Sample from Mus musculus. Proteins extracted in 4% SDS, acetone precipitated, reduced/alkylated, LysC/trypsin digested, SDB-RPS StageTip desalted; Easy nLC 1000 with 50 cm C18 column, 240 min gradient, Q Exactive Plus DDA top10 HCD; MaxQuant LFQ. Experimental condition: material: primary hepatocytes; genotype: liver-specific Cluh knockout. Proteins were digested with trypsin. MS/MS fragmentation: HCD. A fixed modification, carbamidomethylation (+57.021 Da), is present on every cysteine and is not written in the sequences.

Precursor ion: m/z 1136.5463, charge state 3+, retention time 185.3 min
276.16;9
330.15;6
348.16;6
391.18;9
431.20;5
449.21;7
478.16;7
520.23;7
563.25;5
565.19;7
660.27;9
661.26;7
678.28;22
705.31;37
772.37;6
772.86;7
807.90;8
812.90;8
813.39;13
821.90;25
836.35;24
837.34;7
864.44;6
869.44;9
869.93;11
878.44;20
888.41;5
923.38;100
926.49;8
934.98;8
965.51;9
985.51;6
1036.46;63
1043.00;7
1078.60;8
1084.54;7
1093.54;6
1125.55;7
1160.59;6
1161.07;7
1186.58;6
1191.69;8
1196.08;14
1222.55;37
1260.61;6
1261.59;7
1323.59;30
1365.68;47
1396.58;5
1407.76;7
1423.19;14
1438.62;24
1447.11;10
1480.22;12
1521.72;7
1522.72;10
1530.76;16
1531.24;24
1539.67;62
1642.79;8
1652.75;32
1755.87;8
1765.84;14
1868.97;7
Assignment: LSM[Oxidation]TNDPLEAARGGNVLITDTWISMGQEDEK
Probability: 99%
Elemental formula: C143H231N39O53S2; Calculated mass: 3406.6021 Da; Mass error: +4.4 ppm; Share of listed intensity explained: 83%; Bond coverage: 20 of 30; Protein match: Ornithine transcarbamylase, mitochondrial (Otc, P11725); Residues the ladder does not order: L1-M3, P7-L8, A10-N15, G26-Q27, E30-K31
Ion assignments: 276.16: y2, 391.18: y3, 520.23: y4, 705.31: y6, 836.35: y7, 923.38: y8, 1036.46: y9, 1222.55: y10, 1323.59: y11, 1438.62: y12, 1539.67: y13, 1652.75: y14, 1765.84: y15, 1196.08: y22^2, 1260.61: y23^2, 1365.68: y25^2, 1423.19: y26^2, 1480.22: y27^2, 1530.76: y28^2, 348.16: b3, 449.21: b4, 563.25: b5, 678.28: b6, 888.41: b8, 772.37: b15^2, 1642.79: b16, 821.90: b16^2, 1755.87: b17, 878.44: b17^2, 1868.97: b18, 934.98: b18^2, 985.51: b19^2, 1093.54: b21^2, 1186.58: b22^2, 1521.72: y28-H2O^2, 330.15: b3-H2O, 431.20: b4-H2O, 660.27: b6-H2O, 661.26: b6-NH3, 812.90: b16-H2O^2, 813.39: b16-NH3^2, 869.44: b17-H2O^2, 869.93: b17-NH3^2, 1084.54: b21-H2O^2, 478.16: internal M[Oxidation]TND